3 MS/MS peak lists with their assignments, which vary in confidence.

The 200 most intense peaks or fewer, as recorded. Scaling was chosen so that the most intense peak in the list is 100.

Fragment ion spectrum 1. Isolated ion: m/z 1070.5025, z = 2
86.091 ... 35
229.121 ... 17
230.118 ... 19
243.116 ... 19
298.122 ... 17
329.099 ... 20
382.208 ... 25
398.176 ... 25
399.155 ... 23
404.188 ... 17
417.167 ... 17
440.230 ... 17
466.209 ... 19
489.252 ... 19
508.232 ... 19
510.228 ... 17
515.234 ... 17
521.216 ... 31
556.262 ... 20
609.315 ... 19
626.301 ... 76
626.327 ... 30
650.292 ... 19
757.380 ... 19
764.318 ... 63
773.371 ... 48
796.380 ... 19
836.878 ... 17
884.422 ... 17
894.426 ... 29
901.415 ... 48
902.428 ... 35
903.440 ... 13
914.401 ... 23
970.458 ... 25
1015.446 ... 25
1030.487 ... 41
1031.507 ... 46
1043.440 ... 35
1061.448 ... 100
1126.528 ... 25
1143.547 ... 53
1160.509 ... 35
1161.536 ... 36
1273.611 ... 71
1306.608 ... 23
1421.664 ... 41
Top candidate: none found

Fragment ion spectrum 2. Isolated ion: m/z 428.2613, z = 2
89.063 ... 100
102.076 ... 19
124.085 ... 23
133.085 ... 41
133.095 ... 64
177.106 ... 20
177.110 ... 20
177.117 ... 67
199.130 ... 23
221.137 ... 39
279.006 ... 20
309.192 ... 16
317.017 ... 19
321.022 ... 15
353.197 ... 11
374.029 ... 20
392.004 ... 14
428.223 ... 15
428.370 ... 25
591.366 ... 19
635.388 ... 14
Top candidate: no confident match

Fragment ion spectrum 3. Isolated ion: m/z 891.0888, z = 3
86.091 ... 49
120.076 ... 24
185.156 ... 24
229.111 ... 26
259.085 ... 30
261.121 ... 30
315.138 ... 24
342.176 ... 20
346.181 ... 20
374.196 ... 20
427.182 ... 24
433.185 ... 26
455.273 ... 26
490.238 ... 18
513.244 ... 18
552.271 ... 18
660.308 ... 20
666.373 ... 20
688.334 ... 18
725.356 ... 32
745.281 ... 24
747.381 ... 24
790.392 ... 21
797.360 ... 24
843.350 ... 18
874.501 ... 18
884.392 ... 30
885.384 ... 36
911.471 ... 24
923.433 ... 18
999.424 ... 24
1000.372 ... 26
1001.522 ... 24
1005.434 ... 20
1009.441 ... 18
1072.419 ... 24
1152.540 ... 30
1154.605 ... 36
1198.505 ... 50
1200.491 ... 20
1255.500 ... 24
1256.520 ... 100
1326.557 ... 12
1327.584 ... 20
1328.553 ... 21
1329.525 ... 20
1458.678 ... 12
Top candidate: no reliable match

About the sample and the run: Material from Homo sapiens was analysed. Proteins were cut into peptides with trypsin. Acquired on TripleTOF 5600.